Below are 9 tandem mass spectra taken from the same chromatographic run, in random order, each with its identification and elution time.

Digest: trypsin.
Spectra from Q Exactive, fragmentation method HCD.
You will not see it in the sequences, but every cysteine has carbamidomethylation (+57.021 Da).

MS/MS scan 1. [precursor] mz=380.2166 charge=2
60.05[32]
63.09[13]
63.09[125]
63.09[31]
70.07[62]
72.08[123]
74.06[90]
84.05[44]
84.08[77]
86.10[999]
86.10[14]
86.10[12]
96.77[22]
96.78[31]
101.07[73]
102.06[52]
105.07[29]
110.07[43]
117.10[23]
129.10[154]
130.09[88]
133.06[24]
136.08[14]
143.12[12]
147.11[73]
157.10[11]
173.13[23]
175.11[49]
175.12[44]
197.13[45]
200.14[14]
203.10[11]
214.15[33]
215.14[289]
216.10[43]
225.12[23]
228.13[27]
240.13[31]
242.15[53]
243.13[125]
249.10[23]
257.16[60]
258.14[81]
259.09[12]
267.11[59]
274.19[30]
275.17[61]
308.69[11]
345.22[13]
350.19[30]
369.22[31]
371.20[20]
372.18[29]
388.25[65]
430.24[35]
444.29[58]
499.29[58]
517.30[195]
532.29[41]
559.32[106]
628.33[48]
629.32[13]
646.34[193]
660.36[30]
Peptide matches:
#1 LEEIGAK	confident
Marked peaks:
ion	m/z
imm L/I	86.10
a2	215.14
y5	517.30
y6	646.34
y1-H2O	129.10
b2	243.13
y1-NH3	130.09
y3-NH3	258.14
imm K-NH3	84.08
y1	147.11
y4	388.25
y3	275.17
y3-H2O	257.16
y5-H2O	499.29
int(IGA)	242.15
imm E	102.06
y6-H2O	628.33
imm E-H2O	84.05
b3	372.18
b2-H2O	225.12
y2-H2O	200.14
y6-NH3	629.32
int(EE)	259.09
RT (min): 62.9

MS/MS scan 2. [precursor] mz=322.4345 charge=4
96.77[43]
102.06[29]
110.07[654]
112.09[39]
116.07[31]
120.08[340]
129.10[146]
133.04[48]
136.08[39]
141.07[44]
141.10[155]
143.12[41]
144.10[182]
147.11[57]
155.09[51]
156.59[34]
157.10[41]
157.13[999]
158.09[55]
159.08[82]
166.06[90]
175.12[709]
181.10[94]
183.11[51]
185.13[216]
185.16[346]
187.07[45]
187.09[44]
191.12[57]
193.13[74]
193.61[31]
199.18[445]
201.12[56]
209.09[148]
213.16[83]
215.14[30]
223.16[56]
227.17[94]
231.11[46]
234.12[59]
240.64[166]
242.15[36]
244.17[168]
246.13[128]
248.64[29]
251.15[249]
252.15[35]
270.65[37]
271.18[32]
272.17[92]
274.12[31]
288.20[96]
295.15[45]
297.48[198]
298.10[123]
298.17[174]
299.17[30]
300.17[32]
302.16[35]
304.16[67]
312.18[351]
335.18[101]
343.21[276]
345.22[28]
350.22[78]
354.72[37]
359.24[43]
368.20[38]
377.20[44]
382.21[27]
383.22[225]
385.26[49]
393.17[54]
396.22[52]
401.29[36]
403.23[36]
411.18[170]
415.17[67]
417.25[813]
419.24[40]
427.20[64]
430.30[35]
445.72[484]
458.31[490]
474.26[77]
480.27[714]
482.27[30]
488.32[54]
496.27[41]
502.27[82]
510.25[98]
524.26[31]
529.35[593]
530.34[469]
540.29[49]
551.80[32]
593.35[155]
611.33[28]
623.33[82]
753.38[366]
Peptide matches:
#1 AIVLHCLPAHR	confident
Marked peaks:
ion	m/z
a2	157.13
y4	480.27
y1	175.12
imm H	110.07
y7 2+	445.72
y6	753.38
y2	312.18
y3	383.22
b2	185.13
y7 3+	297.48
int(LHC)	411.18
y4 2+	240.64
y5	593.35
y8 3+	335.18
int(VLHC)	510.25
y8 2+	502.27
int(VLH)	350.22
y1-NH3	158.09
imm C(cam)	133.04
y2-NH3	295.15
y6 2+	377.20
imm R-NH3	112.09
y9 3+	368.20
y2 2+	156.59
y9 2+	551.80
int(LHCL)	524.26
RT (min): 94.7

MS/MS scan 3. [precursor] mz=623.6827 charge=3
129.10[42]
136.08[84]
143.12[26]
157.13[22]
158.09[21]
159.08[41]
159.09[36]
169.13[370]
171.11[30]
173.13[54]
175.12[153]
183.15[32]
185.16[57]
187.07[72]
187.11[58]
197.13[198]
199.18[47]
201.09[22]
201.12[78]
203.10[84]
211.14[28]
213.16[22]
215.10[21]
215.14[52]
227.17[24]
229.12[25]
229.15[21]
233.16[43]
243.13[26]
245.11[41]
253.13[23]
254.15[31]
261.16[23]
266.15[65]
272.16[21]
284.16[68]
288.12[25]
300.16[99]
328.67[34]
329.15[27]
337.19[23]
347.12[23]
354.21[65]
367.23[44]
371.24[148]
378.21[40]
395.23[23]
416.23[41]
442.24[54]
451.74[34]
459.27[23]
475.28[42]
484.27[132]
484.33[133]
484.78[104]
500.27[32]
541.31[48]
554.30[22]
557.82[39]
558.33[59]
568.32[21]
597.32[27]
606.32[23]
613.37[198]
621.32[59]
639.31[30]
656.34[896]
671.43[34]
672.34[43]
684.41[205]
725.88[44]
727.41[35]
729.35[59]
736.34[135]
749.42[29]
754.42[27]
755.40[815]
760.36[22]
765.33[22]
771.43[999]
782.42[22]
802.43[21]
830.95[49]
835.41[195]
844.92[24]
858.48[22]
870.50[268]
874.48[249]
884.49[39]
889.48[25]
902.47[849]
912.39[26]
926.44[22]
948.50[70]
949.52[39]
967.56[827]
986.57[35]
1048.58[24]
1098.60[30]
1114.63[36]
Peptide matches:
#1 RGDIVDVFPVSAELPVR	confident
Marked peaks:
ion	m/z
y7	771.43
b6	656.34
b8	902.47
y9	967.56
b7	755.40
int(PV-CO)	169.13
y8	870.50
a8	874.48
y6	684.41
int(PV)	197.13
y5	613.37
y1	175.12
y3	371.24
y4	484.33
int(DI-CO)	201.12
int(PVS)	284.16
y3-NH3	354.21
int(PVS-H2O)	266.15
int(VS)	187.11
int(IV-CO)	185.16
b4	442.24
int(EL-CO)	215.14
b5	541.31
y9-H2O 2+	475.28
int(SA)	159.08
b7 2+	378.21
y10 2+	557.82
y10	1114.63
a7	727.41
b8 2+	451.74
b6 2+	328.67
b9 2+	500.27
int(LP-CO)	183.15
b10	1098.60
b6-NH3	639.31
int(LP)	211.14
int(EL)	243.13
int(SAE)	288.12
int(DI)	229.12
int(IV)	213.16
int(AE)	201.09
int(VD)	215.10
y1-NH3	158.09
RT (min): 194.6

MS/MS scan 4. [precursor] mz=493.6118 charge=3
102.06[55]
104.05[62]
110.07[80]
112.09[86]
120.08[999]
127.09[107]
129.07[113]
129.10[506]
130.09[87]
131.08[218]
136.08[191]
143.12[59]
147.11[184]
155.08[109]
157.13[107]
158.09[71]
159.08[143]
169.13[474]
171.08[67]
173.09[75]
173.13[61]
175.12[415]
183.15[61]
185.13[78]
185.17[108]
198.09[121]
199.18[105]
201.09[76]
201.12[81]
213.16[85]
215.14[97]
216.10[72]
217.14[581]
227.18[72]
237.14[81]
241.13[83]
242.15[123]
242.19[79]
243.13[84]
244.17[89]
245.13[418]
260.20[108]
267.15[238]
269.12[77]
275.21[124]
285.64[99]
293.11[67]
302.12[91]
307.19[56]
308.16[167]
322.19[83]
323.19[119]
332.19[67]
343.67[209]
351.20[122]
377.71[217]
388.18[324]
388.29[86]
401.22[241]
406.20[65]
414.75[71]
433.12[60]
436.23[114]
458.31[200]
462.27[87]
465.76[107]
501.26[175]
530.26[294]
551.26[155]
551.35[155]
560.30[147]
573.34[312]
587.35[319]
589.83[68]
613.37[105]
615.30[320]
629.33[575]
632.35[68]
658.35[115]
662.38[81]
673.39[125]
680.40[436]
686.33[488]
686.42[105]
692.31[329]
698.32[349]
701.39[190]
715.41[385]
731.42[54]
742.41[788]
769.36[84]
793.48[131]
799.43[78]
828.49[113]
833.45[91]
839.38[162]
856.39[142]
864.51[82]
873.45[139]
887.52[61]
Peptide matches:
#1 RACLNAIEYLKK	confident
Marked peaks:
ion	m/z
y1-H2O	129.10
b6	686.33
y5	680.40
b3	388.18
b5	615.30
b6 2+	343.67
imm Y	136.08
y1	147.11
b4	501.26
b5 2+	308.16
y4	551.35
y6	793.48
y2	275.21
b11-NH3 2+	658.35
y1-NH3	130.09
imm R-NH3	112.09
y3	388.29
y7	864.51
y5-H2O	662.38
b7	799.43
y5-NH3 2+	332.19
int(IEY)	406.20
imm E	102.06
RT (min): 119.7

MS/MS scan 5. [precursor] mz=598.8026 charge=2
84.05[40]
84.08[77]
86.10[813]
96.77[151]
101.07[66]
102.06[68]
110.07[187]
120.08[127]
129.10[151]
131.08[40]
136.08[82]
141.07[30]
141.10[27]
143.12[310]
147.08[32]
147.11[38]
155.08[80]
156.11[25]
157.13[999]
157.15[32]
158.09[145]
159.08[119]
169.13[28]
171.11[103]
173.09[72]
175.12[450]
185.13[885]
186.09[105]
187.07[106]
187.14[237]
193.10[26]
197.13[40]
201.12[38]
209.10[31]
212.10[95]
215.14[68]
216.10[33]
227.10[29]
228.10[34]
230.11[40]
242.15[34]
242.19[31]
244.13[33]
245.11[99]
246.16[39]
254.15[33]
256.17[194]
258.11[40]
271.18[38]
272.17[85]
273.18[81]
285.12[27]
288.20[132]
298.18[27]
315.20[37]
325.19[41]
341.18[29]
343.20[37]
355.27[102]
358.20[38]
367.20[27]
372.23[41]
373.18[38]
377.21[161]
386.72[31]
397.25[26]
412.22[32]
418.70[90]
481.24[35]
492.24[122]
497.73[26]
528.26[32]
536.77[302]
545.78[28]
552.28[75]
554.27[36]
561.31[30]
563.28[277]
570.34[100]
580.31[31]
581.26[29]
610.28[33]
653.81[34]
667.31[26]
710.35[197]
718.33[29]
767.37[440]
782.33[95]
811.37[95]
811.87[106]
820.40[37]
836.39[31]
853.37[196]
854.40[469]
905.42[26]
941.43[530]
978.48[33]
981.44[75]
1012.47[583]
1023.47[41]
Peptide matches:
#1 ALASSGFADTTR	confident
Marked peaks:
ion	m/z
a2	157.13
b2	185.13
imm L/I	86.10
y10	1012.47
y9	941.43
y8	854.40
y1	175.12
y7	767.37
y5	563.28
y6	710.35
b3	256.17
y3	377.21
y1-NH3	158.09
imm F	120.08
y4	492.24
int(AS)	159.08
int(AD)	187.07
y8-H2O 2+	418.70
b4-H2O	325.19
int(AS-CO)	131.08
a4	315.20
b4	343.20
y11-H2O 2+	554.27
b5-H2O	412.22
y8-H2O	836.39
int(AS-H2O)	141.07
y10-H2O 2+	497.73
RT (min): 98.1

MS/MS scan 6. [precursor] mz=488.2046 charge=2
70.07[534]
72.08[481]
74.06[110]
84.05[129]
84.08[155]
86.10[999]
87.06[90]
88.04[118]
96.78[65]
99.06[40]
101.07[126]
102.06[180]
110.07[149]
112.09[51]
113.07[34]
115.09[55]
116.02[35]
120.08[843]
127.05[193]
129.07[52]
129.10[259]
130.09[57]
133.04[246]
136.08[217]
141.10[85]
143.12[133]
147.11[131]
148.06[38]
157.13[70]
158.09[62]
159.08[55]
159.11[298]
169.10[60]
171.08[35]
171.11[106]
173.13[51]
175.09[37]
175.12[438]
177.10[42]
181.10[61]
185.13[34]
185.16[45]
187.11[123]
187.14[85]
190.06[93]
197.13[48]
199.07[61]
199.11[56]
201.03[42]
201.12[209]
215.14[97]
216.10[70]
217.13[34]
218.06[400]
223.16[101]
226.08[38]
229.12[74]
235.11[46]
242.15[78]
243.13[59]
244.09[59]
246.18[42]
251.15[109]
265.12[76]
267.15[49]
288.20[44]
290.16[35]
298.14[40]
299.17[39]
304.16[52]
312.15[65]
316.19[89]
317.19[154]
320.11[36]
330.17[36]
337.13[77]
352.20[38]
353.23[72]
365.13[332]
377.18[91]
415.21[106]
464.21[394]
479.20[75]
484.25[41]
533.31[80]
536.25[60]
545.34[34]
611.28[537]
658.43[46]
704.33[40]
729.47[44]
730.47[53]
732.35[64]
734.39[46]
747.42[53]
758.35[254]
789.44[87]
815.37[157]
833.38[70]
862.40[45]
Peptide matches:
#1 CGFFSSDR	confident
Marked peaks:
ion	m/z
imm F	120.08
y5	611.28
y1	175.12
b2	218.06
y4	464.21
b3	365.13
y6	758.35
a1	133.04
y7	815.37
imm D	88.04
a2	190.06
y3	377.18
a3	337.13
parent-H2O 2+	479.20
y1-NH3	158.09
imm R-NH3	112.09
RT (min): 113.6

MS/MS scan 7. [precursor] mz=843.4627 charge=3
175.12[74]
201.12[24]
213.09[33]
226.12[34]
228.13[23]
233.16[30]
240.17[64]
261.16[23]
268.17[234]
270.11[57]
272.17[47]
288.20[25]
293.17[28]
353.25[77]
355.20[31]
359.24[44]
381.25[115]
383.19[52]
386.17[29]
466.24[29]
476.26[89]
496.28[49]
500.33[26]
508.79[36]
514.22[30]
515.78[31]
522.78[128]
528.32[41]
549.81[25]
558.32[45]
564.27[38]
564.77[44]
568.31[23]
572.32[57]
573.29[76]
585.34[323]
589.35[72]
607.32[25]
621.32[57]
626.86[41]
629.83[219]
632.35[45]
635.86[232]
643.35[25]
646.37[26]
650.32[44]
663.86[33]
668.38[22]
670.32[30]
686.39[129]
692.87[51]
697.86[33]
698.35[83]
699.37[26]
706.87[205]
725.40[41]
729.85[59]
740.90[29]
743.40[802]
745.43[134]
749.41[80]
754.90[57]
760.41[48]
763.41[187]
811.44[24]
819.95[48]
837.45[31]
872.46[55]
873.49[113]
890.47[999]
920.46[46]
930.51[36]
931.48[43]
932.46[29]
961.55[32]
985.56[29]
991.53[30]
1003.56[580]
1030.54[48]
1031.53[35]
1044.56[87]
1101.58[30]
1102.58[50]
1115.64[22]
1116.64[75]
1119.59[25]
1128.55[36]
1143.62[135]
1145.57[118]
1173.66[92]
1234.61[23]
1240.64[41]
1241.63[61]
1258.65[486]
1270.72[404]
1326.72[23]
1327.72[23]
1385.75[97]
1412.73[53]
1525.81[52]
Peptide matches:
#1 LPQHLGVQGNVDPGLLFGTPEAIR	confident
Marked peaks:
ion	m/z
y8	890.47
y7	743.40
y9	1003.56
b12	1258.65
y12	1270.72
y5	585.34
int(PGL)	268.17
y12 2+	635.86
b12 2+	629.83
b14 2+	706.87
b15 2+	763.41
b11	1143.62
b7	745.43
y6	686.39
b10 2+	522.78
int(PGLL)	381.25
b8	873.49
y13	1385.75
y11	1173.66
b4	476.26
b10	1044.56
b14-NH3 2+	698.35
y10	1116.64
y1	175.12
b5	589.35
b12-NH3	1241.63
int(DPG)	270.11
b12-NH3 2+	621.32
b15-NH3 2+	754.90
y8-H2O	872.46
b14	1412.73
b15	1525.81
int(DPGL)	383.19
b16 2+	819.95
int(PQHLGV)	632.35
y3	359.24
y7-H2O	725.40
b12-H2O	1240.64
int(PGLLF)	528.32
y12-H2O 2+	626.86
b9	930.51
int(PQ)	226.12
int(DP)	213.09
b14-H2O 2+	697.86
parent-H2O 3+	837.45
int(LF-CO)	233.16
int(GNVD)	386.17
y5 2+	293.17
b6	646.37
y2	288.20
b16-NH3 2+	811.44
int(VQ)	228.13
y5-NH3	568.31
int(LF)	261.16
a11	1115.64
RT (min): 196.0

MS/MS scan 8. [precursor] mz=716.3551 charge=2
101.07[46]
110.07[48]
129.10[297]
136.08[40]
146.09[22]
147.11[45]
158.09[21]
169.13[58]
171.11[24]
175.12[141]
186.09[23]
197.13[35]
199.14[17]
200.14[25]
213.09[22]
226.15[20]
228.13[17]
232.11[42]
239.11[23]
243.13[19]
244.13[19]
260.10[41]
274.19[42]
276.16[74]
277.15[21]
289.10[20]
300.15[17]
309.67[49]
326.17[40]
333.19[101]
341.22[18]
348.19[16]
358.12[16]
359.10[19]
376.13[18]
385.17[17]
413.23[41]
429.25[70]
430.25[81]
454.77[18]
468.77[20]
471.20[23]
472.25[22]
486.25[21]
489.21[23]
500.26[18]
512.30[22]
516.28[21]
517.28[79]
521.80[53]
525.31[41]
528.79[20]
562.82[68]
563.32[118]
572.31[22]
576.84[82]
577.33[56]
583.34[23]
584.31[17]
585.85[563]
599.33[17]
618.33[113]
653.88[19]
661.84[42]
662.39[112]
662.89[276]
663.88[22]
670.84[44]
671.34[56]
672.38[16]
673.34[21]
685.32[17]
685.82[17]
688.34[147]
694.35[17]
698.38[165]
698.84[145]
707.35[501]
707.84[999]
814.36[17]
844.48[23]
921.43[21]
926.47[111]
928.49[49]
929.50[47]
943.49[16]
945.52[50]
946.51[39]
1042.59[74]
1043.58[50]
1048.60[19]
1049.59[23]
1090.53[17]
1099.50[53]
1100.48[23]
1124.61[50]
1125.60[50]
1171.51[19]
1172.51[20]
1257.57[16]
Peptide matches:
#1 QCSLPLDRETGR	confident
Marked peaks:
ion	m/z
parent-NH3 2+	707.84
parent-H2O 2+	707.35
y1	175.12
y5	618.33
y8-NH3	926.47
y3	333.19
b9	1099.50
y10-H2O	1125.60
a1	101.07
int(PLD)	326.17
b4-H2O	471.20
b4	489.21
y10 2+	572.31
y8 2+	472.25
y1-NH3	158.09
b2	289.10
y9 2+	528.79
b3-NH3	359.10
b3	376.13
b7	814.36
b3-H2O	358.12
b11	1257.57
y8	943.49
RT (min): 90.5

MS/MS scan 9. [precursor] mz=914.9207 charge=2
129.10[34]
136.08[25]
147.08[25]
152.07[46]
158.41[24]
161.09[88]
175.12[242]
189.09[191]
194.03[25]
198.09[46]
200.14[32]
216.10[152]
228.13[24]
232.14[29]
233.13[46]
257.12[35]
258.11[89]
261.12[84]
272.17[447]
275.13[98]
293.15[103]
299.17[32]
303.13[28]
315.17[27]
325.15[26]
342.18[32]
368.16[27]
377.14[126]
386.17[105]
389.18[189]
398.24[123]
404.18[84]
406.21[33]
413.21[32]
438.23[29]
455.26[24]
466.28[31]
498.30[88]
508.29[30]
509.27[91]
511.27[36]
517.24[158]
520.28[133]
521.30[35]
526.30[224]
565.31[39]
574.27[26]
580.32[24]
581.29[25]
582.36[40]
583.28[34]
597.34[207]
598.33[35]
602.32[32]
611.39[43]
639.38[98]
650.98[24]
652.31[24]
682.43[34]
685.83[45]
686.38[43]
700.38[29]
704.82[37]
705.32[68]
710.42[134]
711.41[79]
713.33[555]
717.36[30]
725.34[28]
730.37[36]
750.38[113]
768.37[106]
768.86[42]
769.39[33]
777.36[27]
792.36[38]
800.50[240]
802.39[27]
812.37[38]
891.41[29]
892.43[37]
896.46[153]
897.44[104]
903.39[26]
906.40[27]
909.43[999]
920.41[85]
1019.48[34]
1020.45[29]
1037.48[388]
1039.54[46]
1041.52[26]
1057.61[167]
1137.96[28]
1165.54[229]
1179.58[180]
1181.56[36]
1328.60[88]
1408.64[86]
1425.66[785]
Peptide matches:
#1 TSSQPYQQPSCGSVFR	confident
Marked peaks:
ion	m/z
y8	909.43
y12	1425.66
y12 2+	713.33
y9	1037.48
y1	175.12
y10	1165.54
b2	189.09
int(QPY)	389.18
int(QPYQ)	517.24
int(SQ)	216.10
b4-H2O	386.17
b3-H2O	258.11
y11	1328.60
a2	161.09
y12-NH3	1408.64
b8	920.41
int(PY)	261.12
b4	404.18
int(PY-CO)	233.13
int(SQ-H2O)	198.09
y5	565.31
b7	792.36
y7	812.37
y12-NH3 2+	704.82
int(QQ)	257.12
y10 2+	583.28
y9-H2O	1019.48
y4	508.29
y8-H2O	891.41
y9-NH3	1020.45
int(SSQ)	303.13
y6	725.34
parent-NH3 2+	906.40
y13 2+	777.36
b8-NH3	903.39
y10-H2O 2+	574.27
imm Y	136.08
RT (min): 117.6